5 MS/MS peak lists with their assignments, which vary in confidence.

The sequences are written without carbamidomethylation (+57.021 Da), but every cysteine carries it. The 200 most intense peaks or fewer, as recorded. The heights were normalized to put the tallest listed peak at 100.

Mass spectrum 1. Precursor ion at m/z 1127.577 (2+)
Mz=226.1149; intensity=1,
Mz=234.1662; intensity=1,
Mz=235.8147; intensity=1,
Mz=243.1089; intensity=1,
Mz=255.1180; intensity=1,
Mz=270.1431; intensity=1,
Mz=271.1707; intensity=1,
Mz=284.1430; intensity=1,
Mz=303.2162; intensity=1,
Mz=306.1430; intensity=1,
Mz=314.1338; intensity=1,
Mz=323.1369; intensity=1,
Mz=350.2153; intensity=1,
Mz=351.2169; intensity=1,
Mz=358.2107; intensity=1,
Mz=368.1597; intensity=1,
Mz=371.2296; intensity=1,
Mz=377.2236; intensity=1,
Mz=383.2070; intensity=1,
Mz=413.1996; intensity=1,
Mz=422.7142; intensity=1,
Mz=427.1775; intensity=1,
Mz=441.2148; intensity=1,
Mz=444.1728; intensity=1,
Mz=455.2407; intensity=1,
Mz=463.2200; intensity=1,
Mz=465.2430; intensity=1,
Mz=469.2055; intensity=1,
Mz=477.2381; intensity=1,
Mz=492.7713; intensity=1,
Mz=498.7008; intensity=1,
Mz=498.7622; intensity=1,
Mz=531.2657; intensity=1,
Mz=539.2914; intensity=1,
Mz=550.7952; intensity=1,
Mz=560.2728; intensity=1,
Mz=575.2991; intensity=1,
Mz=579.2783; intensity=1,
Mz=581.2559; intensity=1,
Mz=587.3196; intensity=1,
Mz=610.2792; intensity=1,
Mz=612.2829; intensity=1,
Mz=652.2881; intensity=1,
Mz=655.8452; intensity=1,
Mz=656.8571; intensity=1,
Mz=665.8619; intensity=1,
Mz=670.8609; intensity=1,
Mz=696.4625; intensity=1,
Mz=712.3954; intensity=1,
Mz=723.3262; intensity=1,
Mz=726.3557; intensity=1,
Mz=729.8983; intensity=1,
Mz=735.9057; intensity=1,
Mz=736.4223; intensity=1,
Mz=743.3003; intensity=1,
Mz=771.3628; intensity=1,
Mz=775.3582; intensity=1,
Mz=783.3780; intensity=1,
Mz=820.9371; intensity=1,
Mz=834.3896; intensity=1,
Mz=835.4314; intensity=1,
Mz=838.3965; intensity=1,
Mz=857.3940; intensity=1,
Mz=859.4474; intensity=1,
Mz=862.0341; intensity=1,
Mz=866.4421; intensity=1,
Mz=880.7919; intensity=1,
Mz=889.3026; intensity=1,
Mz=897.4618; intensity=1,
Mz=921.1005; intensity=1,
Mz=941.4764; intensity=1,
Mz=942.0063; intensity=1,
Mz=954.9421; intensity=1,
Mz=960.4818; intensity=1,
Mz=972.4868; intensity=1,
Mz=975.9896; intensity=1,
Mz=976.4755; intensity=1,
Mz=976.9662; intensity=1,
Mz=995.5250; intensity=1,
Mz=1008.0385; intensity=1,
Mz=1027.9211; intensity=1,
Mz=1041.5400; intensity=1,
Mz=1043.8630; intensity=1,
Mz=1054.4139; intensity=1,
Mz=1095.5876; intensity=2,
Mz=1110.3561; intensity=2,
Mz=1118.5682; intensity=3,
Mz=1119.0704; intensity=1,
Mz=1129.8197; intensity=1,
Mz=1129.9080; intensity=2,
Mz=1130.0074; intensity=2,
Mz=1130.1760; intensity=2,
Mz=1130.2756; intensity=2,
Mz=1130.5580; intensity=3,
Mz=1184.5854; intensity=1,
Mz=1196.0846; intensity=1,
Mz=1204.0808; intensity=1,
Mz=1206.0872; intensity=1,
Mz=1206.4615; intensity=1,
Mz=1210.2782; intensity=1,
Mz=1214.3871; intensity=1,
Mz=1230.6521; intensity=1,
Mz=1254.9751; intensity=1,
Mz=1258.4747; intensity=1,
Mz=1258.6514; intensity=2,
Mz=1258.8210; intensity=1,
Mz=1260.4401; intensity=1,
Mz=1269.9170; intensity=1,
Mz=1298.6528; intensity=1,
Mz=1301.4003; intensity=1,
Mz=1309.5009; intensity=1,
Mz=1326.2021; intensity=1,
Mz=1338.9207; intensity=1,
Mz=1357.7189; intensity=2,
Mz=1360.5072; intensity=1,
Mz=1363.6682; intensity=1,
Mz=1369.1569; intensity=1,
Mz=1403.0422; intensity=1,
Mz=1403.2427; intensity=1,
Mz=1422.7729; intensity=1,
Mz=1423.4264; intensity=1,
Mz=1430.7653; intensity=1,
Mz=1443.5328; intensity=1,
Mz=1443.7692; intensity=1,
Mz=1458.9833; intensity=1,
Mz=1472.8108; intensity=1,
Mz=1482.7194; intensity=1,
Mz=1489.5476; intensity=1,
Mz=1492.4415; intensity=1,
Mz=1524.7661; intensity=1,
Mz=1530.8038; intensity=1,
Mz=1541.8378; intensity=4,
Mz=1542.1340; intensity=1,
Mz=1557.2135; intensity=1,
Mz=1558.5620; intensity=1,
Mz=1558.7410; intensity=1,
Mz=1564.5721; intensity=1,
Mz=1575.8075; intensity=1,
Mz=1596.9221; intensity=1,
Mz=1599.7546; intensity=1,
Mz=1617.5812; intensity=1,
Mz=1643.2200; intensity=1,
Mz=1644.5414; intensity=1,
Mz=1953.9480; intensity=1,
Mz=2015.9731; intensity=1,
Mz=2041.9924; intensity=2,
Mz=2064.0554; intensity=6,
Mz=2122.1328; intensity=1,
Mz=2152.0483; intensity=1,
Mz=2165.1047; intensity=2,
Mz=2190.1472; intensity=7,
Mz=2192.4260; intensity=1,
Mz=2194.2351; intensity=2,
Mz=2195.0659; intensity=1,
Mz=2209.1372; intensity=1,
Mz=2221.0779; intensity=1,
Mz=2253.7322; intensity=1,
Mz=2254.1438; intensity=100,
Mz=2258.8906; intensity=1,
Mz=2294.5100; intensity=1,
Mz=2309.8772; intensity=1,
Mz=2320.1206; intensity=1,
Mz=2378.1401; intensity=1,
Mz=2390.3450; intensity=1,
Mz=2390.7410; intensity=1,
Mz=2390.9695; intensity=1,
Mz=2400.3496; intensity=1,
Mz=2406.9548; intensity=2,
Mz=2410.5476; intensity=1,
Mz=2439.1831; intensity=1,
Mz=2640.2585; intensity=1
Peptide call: VIHDNFGIVEGLM[Oxidation]TTVHAITA
ID confidence: probable
Peaks accounted for: 350.2153 (b3), 465.2430 (b4), 712.3954 (y7), 726.3557 (b6), 783.3780 (b7), 960.4818 (y9), 975.9896 (b18++), 995.5250 (b9), 1118.5682 (precursor-H2O++), 1119.0704 (precursor-H2O++ isotope), 2041.9924 (y19), 2064.0554 (b19), 2165.1047 (b20), 2254.1438 (precursor)

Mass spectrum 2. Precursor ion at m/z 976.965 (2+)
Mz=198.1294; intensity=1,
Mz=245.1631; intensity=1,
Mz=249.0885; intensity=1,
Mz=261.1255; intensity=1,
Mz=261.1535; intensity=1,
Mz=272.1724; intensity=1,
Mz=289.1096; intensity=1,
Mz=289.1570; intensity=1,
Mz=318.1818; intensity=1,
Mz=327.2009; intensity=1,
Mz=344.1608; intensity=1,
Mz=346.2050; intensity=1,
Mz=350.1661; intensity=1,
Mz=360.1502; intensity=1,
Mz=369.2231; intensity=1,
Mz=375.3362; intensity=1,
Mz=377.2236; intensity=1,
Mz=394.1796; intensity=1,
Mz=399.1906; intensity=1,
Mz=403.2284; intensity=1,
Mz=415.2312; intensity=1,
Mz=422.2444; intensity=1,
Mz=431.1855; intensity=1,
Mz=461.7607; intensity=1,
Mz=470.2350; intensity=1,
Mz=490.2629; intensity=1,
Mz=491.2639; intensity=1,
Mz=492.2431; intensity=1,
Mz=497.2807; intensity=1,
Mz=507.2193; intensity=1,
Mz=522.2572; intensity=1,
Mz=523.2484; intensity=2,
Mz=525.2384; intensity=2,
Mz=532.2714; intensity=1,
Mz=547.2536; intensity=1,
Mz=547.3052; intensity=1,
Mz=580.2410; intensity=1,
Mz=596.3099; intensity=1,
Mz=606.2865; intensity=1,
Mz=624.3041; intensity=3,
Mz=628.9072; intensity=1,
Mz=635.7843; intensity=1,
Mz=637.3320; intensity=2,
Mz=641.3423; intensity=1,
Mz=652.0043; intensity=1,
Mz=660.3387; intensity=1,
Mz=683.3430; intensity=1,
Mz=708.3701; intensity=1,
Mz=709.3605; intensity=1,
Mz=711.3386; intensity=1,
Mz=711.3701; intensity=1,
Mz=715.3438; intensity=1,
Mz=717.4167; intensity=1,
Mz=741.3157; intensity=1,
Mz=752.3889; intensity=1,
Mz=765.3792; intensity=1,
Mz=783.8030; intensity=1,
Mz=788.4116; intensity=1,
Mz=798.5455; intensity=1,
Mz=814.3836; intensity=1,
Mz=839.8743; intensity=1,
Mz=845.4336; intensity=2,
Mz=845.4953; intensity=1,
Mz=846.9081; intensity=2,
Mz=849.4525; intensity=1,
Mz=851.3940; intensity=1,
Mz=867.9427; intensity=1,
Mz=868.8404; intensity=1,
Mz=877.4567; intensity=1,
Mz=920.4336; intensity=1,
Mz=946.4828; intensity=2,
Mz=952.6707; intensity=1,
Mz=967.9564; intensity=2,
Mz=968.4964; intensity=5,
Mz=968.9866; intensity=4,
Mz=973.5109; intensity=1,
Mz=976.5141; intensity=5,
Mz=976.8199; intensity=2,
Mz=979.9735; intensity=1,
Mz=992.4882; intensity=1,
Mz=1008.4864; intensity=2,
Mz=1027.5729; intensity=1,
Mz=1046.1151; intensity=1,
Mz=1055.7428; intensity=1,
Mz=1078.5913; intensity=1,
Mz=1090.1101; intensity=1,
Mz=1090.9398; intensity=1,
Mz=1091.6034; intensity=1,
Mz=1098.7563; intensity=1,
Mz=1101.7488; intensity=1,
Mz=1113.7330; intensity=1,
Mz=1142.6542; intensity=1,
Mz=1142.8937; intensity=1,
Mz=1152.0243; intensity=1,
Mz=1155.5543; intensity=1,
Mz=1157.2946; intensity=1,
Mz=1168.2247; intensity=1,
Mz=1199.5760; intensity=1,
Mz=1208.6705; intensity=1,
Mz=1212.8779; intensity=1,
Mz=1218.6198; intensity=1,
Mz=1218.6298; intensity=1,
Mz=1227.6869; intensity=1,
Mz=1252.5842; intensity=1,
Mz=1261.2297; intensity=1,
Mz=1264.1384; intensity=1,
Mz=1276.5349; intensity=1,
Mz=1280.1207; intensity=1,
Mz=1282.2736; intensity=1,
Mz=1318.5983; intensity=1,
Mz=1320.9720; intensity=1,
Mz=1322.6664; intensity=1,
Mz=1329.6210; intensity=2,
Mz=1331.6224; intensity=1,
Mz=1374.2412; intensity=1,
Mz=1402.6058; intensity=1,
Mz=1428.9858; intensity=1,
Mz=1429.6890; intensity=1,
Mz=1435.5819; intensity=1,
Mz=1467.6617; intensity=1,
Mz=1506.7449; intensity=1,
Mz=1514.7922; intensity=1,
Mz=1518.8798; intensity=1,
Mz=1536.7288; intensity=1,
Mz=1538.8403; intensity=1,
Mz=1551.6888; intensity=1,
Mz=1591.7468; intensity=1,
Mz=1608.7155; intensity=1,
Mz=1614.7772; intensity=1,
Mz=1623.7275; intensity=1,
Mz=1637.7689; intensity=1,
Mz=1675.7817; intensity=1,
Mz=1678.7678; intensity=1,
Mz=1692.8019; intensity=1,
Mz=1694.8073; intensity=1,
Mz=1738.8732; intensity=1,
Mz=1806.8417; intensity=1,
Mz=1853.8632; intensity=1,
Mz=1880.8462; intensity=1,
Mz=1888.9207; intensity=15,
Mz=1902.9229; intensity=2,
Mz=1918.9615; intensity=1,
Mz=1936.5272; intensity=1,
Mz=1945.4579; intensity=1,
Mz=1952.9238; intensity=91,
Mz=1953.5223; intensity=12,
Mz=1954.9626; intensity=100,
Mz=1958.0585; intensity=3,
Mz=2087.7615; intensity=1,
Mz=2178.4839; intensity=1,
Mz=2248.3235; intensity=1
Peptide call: IM[Oxidation]TYVSSFYHAFSGAQK
ID confidence: probable
Peaks accounted for: 261.1255 (b2), 344.1608 (b3-H2O), 346.2050 (y3), 403.2284 (y4), 490.2629 (y5), 507.2193 (b4-H2O), 525.2384 (b4), 596.3099 (a5), 606.2865 (b5-H2O), 624.3041 (b5), 637.3320 (y6), 683.3430 (a6), 708.3701 (y7), 711.3386 (b6), 839.8743 (b15++), 845.4336 (y8), 846.9081 (y15++), 920.4336 (y16++), 967.9564 (precursor-H2O++), 1008.4864 (y9), 1155.5543 (y10), 1329.6210 (y12), 1591.7468 (y14), 1675.7817 (y15-NH3), 1678.7678 (b15), 1692.8019 (y15), 1806.8417 (b16), 1952.9238 (precursor)

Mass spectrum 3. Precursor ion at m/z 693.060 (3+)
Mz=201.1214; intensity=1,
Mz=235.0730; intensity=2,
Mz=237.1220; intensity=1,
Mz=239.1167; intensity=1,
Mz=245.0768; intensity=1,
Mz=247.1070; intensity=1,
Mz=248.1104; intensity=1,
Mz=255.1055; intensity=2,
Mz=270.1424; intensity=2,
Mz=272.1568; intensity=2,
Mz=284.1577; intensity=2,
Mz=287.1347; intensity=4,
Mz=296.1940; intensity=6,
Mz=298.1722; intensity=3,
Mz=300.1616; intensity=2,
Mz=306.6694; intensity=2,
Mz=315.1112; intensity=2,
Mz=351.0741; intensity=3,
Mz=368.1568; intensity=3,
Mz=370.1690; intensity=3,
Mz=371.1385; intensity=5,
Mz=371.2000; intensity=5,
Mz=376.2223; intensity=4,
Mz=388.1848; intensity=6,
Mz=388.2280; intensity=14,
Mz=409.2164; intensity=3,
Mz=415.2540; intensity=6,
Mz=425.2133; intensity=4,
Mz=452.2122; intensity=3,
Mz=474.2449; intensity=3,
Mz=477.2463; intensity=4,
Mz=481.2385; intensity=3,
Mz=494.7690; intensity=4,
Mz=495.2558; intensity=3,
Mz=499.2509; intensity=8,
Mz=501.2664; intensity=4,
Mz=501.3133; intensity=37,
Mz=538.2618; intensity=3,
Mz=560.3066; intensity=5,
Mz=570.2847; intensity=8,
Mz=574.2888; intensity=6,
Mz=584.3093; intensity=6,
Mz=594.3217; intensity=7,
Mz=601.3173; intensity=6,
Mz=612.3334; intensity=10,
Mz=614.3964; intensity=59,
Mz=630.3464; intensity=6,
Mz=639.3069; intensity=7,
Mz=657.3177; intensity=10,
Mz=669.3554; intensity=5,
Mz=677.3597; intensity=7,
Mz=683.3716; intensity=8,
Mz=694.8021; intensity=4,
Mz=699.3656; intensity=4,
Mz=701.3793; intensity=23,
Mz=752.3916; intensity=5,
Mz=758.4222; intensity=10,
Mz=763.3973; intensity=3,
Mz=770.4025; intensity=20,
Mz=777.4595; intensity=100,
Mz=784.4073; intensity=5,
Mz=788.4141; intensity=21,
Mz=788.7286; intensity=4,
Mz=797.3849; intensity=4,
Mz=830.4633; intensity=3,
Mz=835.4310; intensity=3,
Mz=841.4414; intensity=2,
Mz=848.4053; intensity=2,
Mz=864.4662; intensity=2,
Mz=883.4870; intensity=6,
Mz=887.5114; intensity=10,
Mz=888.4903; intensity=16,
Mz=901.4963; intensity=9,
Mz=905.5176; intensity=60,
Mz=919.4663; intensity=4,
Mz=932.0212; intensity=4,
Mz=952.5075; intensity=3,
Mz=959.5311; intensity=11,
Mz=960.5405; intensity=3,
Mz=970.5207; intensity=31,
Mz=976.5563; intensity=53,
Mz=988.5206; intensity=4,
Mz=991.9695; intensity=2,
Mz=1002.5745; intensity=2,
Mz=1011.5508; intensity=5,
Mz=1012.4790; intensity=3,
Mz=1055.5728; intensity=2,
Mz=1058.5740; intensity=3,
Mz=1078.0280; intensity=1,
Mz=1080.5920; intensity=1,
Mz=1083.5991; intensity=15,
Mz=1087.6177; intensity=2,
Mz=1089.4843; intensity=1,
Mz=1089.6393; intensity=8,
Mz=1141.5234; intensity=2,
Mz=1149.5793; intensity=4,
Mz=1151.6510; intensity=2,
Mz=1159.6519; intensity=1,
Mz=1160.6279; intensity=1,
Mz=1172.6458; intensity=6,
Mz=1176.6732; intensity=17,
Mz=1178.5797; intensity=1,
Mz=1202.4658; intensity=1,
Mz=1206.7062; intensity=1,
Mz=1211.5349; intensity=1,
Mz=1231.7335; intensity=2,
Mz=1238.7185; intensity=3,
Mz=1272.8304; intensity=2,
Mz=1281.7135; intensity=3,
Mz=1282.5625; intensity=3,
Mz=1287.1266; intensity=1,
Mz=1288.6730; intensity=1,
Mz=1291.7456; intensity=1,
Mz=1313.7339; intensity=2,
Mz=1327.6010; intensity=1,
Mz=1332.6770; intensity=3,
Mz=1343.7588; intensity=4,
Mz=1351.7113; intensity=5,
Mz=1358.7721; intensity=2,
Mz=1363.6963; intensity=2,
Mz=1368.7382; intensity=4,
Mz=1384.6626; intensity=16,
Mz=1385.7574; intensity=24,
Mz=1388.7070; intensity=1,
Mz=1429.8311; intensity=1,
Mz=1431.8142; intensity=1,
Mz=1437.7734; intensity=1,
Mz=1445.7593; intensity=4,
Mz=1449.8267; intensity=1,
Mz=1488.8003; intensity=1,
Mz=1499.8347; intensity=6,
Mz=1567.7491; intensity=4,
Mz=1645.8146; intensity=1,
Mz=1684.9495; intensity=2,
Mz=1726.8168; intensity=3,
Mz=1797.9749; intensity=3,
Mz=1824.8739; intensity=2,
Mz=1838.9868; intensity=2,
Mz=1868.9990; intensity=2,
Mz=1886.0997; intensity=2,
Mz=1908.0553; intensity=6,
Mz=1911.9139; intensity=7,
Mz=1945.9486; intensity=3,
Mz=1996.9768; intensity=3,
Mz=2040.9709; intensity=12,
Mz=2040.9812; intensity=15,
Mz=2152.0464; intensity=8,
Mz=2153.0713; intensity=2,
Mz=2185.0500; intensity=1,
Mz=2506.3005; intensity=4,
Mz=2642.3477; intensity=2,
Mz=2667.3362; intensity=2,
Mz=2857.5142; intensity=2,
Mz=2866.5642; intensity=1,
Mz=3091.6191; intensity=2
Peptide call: VTITGSAASISLAQYLINVR
ID confidence: confident
Taxon: Mus musculus
Peaks accounted for: 201.1214 (b2), 287.1347 (int(GSAA)), 296.1940 (b3-H2O), 371.2000 (y3-NH3), 388.2280 (y3), 415.2540 (b4), 501.3133 (y4), 612.3334 (b7-H2O), 614.3964 (y5), 630.3464 (b7), 683.3716 (b8-H2O), 701.3793 (b8), 770.4025 (b9-H2O), 777.4595 (y6), 788.4141 (b9), 883.4870 (b10-H2O), 888.4903 (y7-NH3), 901.4963 (b10), 905.5176 (y7), 959.5311 (y8-NH3), 960.5405 (y8-NH3 isotope), 970.5207 (b11-H2O), 976.5563 (y8), 988.5206 (b11), 1083.5991 (b12-H2O), 1089.6393 (y9), 1159.6519 (y10-NH3), 1172.6458 (b13), 1176.6732 (y10), 1358.7721 (y12-H2O), 1445.7593 (b15-H2O)

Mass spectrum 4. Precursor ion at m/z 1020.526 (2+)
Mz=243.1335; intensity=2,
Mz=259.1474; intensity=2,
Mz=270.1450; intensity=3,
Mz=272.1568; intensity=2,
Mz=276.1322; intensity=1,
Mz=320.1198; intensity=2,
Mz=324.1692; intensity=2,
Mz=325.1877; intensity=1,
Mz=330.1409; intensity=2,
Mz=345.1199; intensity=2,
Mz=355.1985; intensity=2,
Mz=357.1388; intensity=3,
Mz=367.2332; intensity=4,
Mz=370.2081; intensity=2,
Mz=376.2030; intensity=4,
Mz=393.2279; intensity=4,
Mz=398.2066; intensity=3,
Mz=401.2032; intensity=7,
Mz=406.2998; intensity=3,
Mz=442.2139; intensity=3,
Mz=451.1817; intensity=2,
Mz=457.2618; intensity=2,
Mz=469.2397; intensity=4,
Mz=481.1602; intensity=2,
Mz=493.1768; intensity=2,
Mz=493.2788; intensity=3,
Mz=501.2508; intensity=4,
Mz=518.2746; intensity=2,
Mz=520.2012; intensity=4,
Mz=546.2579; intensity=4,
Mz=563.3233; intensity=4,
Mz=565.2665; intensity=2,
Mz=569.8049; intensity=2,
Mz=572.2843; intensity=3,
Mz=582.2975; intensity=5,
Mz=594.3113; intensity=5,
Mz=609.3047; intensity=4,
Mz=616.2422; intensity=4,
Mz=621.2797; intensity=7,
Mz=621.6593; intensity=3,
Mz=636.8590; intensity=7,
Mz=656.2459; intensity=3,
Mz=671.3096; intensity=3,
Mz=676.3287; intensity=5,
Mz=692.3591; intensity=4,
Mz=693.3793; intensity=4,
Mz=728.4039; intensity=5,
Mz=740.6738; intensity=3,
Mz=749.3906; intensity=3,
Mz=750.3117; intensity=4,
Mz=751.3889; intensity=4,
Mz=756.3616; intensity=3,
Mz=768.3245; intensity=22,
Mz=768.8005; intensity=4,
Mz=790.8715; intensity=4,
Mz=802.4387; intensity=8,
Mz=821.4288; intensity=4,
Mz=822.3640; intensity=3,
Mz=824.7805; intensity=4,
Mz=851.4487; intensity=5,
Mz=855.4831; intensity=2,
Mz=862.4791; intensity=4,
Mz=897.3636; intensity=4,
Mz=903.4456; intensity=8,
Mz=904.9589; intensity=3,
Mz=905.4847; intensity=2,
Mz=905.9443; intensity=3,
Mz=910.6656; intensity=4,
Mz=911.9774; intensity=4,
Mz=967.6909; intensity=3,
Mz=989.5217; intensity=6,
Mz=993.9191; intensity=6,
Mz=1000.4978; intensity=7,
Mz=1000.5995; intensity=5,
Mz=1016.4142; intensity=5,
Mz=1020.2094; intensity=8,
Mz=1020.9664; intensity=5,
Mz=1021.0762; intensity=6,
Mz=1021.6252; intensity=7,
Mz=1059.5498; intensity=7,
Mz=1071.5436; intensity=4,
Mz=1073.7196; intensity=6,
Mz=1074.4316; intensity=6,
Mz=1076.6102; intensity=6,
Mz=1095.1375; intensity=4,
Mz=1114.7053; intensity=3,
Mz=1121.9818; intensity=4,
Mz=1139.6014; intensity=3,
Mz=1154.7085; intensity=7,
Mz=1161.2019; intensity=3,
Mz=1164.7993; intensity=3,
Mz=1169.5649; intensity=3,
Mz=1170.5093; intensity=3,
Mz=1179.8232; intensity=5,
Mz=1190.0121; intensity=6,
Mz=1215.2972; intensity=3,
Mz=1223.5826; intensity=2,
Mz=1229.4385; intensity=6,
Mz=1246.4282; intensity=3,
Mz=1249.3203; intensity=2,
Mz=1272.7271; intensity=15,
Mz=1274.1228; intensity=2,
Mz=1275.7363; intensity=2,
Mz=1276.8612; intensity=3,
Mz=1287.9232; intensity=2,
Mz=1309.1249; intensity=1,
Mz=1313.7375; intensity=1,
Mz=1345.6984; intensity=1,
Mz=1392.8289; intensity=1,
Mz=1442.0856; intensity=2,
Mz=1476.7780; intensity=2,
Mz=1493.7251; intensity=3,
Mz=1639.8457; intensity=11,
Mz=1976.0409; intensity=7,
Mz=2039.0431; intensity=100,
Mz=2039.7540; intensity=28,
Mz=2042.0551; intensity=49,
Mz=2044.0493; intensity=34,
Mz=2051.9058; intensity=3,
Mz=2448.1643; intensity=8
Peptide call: SALEYGM[Oxidation]PVTLIGEAVFAR
ID confidence: confident
Taxon: Mus musculus
Peaks accounted for: 272.1568 (b3), 376.2030 (y3-NH3), 393.2279 (y3), 401.2032 (b4), 546.2579 (b5-H2O), 563.3233 (y5), 621.2797 (b6), 636.8590 (y12++), 692.3591 (y6), 749.3906 (y7), 750.3117 (b7-H2O), 768.3245 (b7), 862.4791 (y8), 1076.6102 (y10), 1272.7271 (y12), 1476.7780 (y14), 1639.8457 (y15)

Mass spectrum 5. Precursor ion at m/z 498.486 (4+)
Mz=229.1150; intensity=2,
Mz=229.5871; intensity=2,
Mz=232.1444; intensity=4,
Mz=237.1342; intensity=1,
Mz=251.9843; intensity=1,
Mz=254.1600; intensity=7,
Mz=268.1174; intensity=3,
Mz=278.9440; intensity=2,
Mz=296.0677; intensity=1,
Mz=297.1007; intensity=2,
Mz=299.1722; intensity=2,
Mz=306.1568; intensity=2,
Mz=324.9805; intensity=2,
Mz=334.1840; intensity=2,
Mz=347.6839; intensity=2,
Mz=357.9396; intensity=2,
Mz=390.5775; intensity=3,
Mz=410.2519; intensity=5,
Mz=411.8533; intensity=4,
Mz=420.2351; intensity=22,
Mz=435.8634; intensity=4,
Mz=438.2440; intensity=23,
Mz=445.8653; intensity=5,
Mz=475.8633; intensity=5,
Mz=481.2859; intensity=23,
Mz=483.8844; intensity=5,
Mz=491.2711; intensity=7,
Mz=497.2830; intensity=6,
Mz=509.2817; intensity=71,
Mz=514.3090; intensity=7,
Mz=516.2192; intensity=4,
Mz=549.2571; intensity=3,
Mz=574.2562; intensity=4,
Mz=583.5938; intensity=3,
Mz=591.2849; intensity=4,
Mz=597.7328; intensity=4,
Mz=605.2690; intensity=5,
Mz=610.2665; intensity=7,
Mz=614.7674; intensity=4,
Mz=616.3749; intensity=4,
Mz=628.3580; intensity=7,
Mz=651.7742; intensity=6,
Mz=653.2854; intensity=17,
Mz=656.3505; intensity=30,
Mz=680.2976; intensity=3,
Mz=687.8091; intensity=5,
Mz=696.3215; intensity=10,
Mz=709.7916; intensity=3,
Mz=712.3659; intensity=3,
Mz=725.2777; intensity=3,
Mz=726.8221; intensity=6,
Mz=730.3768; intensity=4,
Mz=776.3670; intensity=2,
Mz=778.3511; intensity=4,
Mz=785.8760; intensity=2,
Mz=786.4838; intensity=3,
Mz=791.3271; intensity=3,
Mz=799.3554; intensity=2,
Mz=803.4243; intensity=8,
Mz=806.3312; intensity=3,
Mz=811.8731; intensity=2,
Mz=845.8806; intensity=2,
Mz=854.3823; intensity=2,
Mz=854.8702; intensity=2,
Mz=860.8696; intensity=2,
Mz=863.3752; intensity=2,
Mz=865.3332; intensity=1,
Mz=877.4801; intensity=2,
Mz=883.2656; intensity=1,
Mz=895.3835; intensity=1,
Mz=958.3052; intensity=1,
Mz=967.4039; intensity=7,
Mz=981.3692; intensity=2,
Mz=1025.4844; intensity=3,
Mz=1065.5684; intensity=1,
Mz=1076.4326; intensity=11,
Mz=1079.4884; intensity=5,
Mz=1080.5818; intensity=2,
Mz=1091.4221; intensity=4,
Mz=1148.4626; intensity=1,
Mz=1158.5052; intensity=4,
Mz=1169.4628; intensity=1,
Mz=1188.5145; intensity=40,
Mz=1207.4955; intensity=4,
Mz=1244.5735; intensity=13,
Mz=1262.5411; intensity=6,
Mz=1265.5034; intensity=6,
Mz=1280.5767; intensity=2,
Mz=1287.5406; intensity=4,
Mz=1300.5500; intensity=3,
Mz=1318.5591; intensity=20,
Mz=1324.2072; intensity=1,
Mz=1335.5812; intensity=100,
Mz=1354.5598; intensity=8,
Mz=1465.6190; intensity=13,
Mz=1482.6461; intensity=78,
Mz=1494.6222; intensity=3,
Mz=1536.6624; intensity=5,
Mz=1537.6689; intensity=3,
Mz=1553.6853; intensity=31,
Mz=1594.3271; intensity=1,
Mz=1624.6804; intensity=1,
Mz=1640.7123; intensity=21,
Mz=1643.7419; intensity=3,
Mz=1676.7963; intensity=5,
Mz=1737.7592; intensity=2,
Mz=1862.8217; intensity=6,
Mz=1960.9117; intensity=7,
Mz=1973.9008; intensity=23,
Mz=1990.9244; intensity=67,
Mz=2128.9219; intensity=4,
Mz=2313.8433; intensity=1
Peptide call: RPPSAFFLFCSENRPK with a calcium ion in place of two protons (+37.947 Da); the site is not settled
ID confidence: possible
Peaks accounted for: 237.1342 (b2-NH3), 254.1600 (b2), 334.1840 (b3-NH3), 410.2519 (a4), 420.2351 (b4-H2O), 438.2440 (b4), 445.8653 (y10+++), 481.2859 (a5), 491.2711 (b5-H2O), 509.2817 (b5), 514.3090 (y4), 628.3580 (a6), 656.3505 (b6), 803.4243 (b7), 860.8696 (y14-NH3++), 1188.5145 (y9), 1318.5591 (y10-NH3), 1335.5812 (y10), 1465.6190 (y11-NH3), 1482.6461 (y11), 1536.6624 (y12-NH3), 1537.6689 (y12-NH3 isotope), 1553.6853 (y12), 1640.7123 (y13), 1737.7592 (y14), 1990.9244 (precursor)

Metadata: The sample under study is from Mus musculus. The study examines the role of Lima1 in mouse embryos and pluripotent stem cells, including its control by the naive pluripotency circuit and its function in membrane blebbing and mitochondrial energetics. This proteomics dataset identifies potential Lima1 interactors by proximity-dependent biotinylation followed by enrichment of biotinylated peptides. Enzymatic digestion was performed using trypsin. The mass spectrometer was timsTOF Pro. Multiply charged fragments may be listed at their singly charged m/z, since the data were charge-deconvoluted.